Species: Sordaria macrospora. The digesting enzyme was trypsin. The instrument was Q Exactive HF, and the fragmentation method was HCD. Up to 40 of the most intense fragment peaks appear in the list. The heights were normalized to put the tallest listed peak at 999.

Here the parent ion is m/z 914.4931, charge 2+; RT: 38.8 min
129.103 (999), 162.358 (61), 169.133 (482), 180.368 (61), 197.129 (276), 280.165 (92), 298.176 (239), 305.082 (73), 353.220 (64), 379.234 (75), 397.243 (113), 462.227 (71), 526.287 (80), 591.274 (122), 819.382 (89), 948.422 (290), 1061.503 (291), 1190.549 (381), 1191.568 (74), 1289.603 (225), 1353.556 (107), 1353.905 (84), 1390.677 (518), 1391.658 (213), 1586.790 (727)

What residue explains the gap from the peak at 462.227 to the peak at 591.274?
Taking the difference yields 129.047, in agreement with glutamate (E), residue mass 129.043.

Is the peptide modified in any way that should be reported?
Negative.

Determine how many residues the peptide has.
Peptide length = 16 residues.

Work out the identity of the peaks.
462.227: y4, 591.274: y5 +E, 819.382: y7 +LD, 948.422: y8 +E, 1061.503: y9 +L, 1190.549: y10 +E, 1289.603: y11 +V, 1390.677: y12 +T, 1586.790: y14 +PV, 169.133: int(PV-28), 197.129: int(PV), 280.165: int(PVT-18), 298.176: int(PVT), 397.243: int(PVTV), 526.287: int(PVTVE)

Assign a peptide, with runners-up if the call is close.
IKPVTVELELDEEGTR
Estimated confidence: confident

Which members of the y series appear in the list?
y4, y5, y7, y8, y9, y10, y11, y12 and y14.

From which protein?
Septin-type G domain-containing protein (SMACR_06002, A0A8S8ZEW2), residues 64 to 79.

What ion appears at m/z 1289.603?
That's y11 at m/z 1289.603, in other words the last 11 residues (VELELDEEGTR), charge 1+.

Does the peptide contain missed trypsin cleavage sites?
None were missed.